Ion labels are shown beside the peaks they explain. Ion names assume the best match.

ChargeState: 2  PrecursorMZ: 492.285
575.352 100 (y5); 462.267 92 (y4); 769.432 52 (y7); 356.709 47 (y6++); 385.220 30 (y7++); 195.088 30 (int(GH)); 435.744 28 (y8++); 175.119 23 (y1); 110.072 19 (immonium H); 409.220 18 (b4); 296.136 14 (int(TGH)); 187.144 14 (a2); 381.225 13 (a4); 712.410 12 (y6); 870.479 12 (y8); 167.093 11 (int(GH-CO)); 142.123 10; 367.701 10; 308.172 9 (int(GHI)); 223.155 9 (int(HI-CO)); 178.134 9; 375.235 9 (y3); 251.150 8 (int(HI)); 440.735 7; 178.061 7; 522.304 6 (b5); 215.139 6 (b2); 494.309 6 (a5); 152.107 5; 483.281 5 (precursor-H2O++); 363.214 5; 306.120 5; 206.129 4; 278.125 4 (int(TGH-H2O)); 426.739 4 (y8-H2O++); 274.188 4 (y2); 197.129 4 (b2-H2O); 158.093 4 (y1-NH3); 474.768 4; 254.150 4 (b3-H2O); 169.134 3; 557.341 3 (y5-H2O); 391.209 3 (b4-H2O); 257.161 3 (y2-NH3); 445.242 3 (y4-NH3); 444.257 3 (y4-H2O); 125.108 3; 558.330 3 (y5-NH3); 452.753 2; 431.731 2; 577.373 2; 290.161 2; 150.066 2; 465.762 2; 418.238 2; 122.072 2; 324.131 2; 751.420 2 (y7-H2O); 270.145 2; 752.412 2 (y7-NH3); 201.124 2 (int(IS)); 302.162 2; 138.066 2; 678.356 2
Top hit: LTGHISTVR [0.99]
Formula: C42H74N14O13
Calculated mass: 982.5560 Da
Matched intensity: 86%
From protein: Pleiotropic regulator 1 (PLRG1, O43660)
Location: 242-250
Taxon: Homo sapiens
Neutral mass: 982.555 Da
Residues the ladder does not order: none

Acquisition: In terms of species, the sample is from Homo sapiens. Fragmentation method: HCD.